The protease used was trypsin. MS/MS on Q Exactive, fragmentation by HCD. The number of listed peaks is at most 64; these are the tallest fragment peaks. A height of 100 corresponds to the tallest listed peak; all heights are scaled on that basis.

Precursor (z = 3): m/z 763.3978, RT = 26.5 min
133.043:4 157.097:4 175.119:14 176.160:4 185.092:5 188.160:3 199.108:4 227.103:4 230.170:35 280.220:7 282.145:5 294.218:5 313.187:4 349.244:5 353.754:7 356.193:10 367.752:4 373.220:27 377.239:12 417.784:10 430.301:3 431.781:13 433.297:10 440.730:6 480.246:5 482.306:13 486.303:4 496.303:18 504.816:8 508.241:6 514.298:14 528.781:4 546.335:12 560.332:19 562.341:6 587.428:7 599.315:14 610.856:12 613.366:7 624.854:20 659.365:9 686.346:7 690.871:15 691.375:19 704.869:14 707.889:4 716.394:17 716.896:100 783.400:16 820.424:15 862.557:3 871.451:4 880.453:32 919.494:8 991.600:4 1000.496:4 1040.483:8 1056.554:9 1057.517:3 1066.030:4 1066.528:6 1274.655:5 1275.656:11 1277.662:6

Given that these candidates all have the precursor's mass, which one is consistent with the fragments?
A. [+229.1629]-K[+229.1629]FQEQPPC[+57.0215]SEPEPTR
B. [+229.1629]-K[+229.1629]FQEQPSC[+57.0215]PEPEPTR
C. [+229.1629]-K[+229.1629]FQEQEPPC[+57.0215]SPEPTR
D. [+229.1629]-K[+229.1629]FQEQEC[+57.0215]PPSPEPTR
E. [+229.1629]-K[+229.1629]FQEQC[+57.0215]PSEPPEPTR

Selected: D, [+229.1629]-K[+229.1629]FQEQEC[+57.0215]PPSPEPTR. The b and y ions that match come to 12 for A, 12 for B, 15 for C, 18 for D and 12 for E.

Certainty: very high
Identified fragments: 133.043 -> imm. C(cam) | 175.119 -> y1+ | 230.170 -> cleaved tag | 282.145 -> internal PPS | 294.218 -> b1++ | 356.193 -> y3-NH3+ | 367.752 -> b2++ | 373.220 -> y3+ | 431.781 -> b3++ | 440.730 -> y8++ | 496.303 -> b4++ | 508.241 -> internal PPSPE | 560.332 -> b5++ | 587.428 -> b1+ | 599.315 -> y5+ | 624.854 -> b6++ | 686.346 -> y6+ | 704.869 -> b7++ | 783.400 -> y7+ | 862.557 -> b3+ | 880.453 -> y8+ | 991.600 -> b4+ | 1040.483 -> y9+